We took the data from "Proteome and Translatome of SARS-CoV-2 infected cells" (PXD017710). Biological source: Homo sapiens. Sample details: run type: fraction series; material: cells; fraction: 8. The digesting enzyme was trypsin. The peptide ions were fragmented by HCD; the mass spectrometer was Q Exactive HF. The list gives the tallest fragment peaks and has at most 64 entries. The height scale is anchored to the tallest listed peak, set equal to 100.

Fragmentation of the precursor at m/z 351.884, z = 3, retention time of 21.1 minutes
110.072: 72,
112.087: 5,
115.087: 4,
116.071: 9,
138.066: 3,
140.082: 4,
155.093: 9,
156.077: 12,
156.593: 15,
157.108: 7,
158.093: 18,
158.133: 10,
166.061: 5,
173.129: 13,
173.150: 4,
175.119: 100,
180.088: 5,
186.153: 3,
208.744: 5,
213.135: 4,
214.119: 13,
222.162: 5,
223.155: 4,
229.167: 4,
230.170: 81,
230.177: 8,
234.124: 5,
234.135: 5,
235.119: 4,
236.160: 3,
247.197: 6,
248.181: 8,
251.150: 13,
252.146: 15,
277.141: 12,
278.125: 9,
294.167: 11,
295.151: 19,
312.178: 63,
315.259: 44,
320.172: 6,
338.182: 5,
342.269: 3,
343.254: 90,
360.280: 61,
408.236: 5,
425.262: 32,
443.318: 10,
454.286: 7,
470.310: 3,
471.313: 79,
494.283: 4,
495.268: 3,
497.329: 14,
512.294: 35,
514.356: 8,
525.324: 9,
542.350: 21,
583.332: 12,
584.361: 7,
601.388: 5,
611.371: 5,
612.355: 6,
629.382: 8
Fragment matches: y1 175.119, y2 312.178, y2^2 156.593, y3 425.262, y3^2 213.135, y4 512.294, y5 583.332, b1 343.254, b2 471.313, b3 542.350, b4 629.382, y1-H2O 157.108, y1-NH3 158.093, y2-H2O 294.167, y2-NH3 295.151, y3-NH3 408.236, y4-H2O 494.283, y4-NH3 495.268, b2-NH3 454.286, b3-NH3 525.324, b4-H2O 611.371, b4-NH3 612.355, a1 315.259, a2 443.318, a3 514.356, a4 601.388, LH-CO internal 223.155, LH internal 251.150, SLH-H2O internal 320.172, SLH internal 338.182, imm. H 110.072, imm. R-NH3 112.087, cleaved tag 230.170
Assignment: [TMT6plex]-IQASLHR - 99%
Modified residues: a TMT 6/10/11-plex tag on the N-terminus
Elemental formula: C43[13C]4H81N14[15N]O12
Calculated mass: 1052.6294 Da
Matched intensity: 75%
Bonds covered: 6 of 6
From protein: Protein ecdysoneless homolog (ECD, O95905)
Residues: 202-208
Organism: Homo sapiens
Stretches of unproven order: none